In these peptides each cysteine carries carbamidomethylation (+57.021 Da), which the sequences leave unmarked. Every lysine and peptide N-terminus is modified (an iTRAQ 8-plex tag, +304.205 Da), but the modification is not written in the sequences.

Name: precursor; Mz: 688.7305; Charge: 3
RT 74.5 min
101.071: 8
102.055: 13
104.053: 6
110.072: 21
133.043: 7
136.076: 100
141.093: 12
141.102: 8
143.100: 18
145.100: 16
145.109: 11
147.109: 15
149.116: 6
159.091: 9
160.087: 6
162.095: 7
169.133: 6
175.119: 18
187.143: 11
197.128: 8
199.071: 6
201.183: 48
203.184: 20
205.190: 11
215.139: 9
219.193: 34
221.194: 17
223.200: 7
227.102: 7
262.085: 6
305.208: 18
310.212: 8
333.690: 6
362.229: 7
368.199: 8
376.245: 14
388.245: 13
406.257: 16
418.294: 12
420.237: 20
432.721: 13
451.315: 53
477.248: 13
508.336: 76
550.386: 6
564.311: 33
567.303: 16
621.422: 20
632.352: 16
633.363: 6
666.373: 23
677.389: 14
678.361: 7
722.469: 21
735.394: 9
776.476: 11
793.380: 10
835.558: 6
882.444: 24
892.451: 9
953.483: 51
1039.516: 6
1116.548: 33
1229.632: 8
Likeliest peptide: DFVSEAYLITLGK
ID confidence: 0.65
Lower-ranked matches: DFVSEAYLLTLGK, probability 0.30
Labelled peaks under the best match:
m/z 102.055: Imm-E
m/z 136.076: Imm-Y
m/z 187.143: int IT-CO
m/z 197.128: int IT-H2O
m/z 215.139: int IT
m/z 305.208: intact tag
m/z 420.237: b1
m/z 451.315: y1
m/z 508.336: y2
m/z 567.303: b2
m/z 621.422: y3
m/z 666.373: b3
m/z 722.469: y4
m/z 735.394: b4-H2O
m/z 835.558: y5
m/z 882.444: b5
m/z 953.483: b6
m/z 1116.548: b7
m/z 1229.632: b8

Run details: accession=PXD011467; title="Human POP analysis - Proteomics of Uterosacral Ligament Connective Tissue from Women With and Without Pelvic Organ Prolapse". Sample organism: Homo sapiens. Conditions of this sample: material: uterosacral ligament connective tissue. Enzymatic digestion was performed using trypsin. What were the spectra measured on? Q Exactive.